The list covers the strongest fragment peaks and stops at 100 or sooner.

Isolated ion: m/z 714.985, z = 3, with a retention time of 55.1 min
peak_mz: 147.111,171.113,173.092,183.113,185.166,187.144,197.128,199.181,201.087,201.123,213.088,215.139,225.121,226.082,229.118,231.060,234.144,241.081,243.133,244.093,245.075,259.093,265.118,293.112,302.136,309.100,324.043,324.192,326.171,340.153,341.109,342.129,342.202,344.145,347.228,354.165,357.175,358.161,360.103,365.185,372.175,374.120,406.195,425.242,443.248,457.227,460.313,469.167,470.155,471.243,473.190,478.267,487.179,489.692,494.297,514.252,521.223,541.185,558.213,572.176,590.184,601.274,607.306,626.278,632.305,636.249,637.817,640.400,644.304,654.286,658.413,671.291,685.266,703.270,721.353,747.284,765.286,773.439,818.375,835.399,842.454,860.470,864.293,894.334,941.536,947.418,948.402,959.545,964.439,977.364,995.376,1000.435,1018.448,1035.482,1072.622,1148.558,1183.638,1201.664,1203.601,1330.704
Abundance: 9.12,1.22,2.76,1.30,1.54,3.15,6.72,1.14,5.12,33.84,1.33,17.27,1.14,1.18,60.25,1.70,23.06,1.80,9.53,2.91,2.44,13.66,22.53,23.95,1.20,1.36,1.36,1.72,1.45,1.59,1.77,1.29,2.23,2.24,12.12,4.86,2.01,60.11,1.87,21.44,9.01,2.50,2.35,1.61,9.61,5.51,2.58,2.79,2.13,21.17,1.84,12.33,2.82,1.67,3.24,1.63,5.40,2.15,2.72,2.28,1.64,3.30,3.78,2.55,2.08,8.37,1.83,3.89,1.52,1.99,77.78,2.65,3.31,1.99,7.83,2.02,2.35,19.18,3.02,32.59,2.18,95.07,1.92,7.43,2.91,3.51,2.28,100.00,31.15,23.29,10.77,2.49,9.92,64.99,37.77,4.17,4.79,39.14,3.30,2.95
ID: YELDDEETIAENNEIMSK, high
Molecular formula: C89H139N21O38S; Theoretical neutral mass: 2141.9311 Da; Matched intensity: 32%; Bonds covered: 16 of 17; Taxon: Sordaria macrospora; Measured neutral mass: 2141.933 Da; Residues the ladder does not order: Y1-E2
What each peak is:
ion	m/z
y1	147.111
y2	234.144
a2	265.118
b2	293.112
LDD internal	344.145
NEI internal	357.175
DDE internal	360.103
y3	365.185
DEE internal	374.120
b3	406.195
ELDD internal	473.190
y4	478.267
ENNE internal	487.179
b4	521.223
y5	607.306
b5	636.249
y6	721.353
b6-H2O	747.284
b6	765.286
y7-NH3	818.375
y7	835.399
b7	894.334
y8-NH3	947.418
y8	964.439
b8-H2O	977.364
b8	995.376
y9-NH3	1018.448
y9	1035.482
y10	1148.558
Probable co-eluting peptide: VEEIVSDPTLSLK/2 at m/z 715.39, with b2 229.118, y3 347.228, b3 358.161, y4 460.313, b4 471.243, y6 658.413, y7 773.439, y8 860.470, y10 1072.622, y11 1201.664, y12 1330.704

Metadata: This sample is of Sordaria macrospora origin. Sample conditions: strain: R19027 (wild type); genotype: wild type; genome: PRJNA391581; material: mycelium; time: 7 days; medium: BMM liquid medium; method: trypsin digestion, pH 8. The protease here was trypsin.